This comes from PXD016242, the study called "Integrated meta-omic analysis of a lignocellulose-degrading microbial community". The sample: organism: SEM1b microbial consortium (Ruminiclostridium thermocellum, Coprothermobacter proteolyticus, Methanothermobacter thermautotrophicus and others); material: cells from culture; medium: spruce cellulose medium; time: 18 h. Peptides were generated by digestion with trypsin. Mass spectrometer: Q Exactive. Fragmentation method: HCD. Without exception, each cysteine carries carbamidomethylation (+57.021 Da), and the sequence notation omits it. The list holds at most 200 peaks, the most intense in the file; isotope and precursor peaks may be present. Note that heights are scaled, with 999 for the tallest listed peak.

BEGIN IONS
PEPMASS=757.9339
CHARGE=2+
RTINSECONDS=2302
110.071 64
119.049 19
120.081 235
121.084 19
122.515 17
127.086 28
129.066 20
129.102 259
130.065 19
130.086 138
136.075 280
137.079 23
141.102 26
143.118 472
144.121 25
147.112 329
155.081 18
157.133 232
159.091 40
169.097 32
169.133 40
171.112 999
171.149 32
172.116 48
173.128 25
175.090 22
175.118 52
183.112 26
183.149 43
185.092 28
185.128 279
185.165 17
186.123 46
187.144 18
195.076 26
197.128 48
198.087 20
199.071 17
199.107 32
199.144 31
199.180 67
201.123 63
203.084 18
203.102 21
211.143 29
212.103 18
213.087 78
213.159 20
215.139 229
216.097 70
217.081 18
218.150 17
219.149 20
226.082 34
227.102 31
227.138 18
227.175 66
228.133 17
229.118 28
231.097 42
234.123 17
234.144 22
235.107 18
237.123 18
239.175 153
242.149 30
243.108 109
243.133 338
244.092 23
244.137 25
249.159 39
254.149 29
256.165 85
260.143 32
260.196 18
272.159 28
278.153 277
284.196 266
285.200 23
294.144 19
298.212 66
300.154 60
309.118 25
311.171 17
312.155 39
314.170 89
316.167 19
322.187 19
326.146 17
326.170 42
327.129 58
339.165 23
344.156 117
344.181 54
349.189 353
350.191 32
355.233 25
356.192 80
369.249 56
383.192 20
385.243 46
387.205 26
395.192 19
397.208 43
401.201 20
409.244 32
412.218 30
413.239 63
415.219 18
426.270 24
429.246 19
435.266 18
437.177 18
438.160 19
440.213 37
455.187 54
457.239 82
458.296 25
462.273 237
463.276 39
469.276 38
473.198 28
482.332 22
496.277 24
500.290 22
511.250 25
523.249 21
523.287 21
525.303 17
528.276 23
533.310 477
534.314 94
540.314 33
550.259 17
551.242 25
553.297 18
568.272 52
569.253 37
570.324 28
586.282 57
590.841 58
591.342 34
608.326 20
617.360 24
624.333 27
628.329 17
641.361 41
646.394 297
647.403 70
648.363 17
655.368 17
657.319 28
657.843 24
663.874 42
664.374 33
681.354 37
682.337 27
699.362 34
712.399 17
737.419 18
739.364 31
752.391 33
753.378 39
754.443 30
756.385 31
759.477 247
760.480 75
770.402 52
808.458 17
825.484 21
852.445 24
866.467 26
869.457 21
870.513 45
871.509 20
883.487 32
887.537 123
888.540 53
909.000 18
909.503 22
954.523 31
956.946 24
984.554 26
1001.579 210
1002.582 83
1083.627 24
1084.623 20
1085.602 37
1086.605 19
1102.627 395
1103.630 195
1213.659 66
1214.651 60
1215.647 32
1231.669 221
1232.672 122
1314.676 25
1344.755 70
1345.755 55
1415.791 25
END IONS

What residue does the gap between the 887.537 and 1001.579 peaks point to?
The residue matching the gap of 114.042 is asparagine (N), residue mass 114.043.

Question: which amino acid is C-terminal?
Lysine (K).

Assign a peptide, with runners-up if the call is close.
  VALETNQLIALAMK | 99%

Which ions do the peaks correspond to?
b2+ (171.112), y5+ (533.310), a2+ (143.118), y10+ (1102.627), y3+ (349.189), int(LE) (243.133), y1+ (147.112), y6+ (646.394), int(AL) (185.128), y2+ (278.153), b3+ (284.196), y1-H2O+ (129.102), y4+ (462.273), int(AL-CO) (157.133), int(LE-CO) (215.139), y11+ (1231.669), y9+ (1001.579), y10+ 13C (1103.630), y1-NH3+ (130.086), y8+ (887.537), y11+ 13C (1232.672), int(TNQ) (344.156), int(NQ) (243.108), y5+ 13C (534.314), int(ALE) (314.170), int(ALA) (256.165), y9+ 13C (1002.582), int(TNQL) (457.239), int(NQL) (356.192), int(ET-H2O) (213.087), y6+ 13C (647.403), y12+ (1344.755), int(TN) (216.097), int(LI-CO) (199.180), int(LIA) (298.212), int(LI) (227.175), y11-H2O+ (1213.659), b4+ (413.239), int(IALA) (369.249), y12+ 13C (1345.755), int(LET) (344.181), y8+ 13C (888.540), b2+ 13C (172.116), a4+ (385.243), y8-NH3+ (870.513), int(ET) (231.097), int(LET-H2O) (326.170), y12-H2O++ (663.874), y4+ 13C (463.276), int(NQLI) (469.276), y10-NH3+ (1085.602), y12-H2O++ 13C (664.374), y2-H2O+ (260.143), y3+ 13C (350.191), b7-NH3+ (739.364), int(QL) (242.149), int(ETNQ) (473.198), int(ALAM) (387.205), y9-NH3+ (984.554), y13+ (1415.791), int(LE) 13C (244.137), int(QLI) (355.233), a2+ 13C (144.121), int(QLIA) (426.270), b8-NH3+ (852.445), b5-H2O+ (496.277), b3+ 13C (285.200), int(AM-CO) (175.090), int(ET-CO) (203.102), int(TN-H2O) (198.087), y8-NH3+ 13C (871.509), y10-NH3+ 13C (1086.605), int(LAM) (316.167), int(ALET) (415.219), int(AM) (203.084), int(TNQ-H2O) (326.146), b6+ (628.329)